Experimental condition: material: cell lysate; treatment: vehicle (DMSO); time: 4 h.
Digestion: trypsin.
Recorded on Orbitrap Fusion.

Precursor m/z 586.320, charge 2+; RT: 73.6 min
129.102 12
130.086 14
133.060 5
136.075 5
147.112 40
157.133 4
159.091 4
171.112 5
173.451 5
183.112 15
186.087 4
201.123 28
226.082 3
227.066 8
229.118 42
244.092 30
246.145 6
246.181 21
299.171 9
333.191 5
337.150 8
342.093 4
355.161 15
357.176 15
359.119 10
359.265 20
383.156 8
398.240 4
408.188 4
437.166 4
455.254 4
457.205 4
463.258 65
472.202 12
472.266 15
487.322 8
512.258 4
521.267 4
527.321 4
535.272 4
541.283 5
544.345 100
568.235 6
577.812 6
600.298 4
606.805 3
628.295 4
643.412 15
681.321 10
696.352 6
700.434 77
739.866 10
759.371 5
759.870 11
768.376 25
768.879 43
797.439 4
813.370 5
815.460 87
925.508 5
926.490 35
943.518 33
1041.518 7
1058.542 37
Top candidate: LDQDGVGQLVK (0.99)
Formula: C50H86N14O18; Theoretical neutral mass: 1170.6245 Da; Share of listed intensity explained: 75%; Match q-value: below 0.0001; Protein match: Pyruvate, phosphate dikinase (ppdK, A0A3E2VQK9); Species: Enterocloster citroniae; Observed mass: 1170.625 Da; Order taken from the database: none
Marked peaks: [(544.345, "y5"), (815.460, "y8"), (700.434, "y7"), (463.258, "y9-18(2+)"), (229.118, "b2"), (147.112, "y1"), (1058.542, "y10"), (926.490, "y9-17"), (943.518, "y9"), (244.092, "internal DQ"), (201.123, "a2"), (246.181, "y2"), (359.265, "y3"), (472.266, "y9(2+)"), (643.412, "y6"), (357.176, "b3"), (130.086, "y1-17"), (129.102, "y1-18"), (472.202, "b4"), (359.119, "internal DQD"), (299.171, "internal GQL"), (487.322, "y4"), (1041.518, "y10-17"), (925.508, "y9-18"), (813.370, "b8"), (398.240, "internal VGQL"), (521.267, "y10-17(2+)"), (186.087, "internal GQ"), (527.321, "y5-17"), (600.298, "a6"), (628.295, "b6")]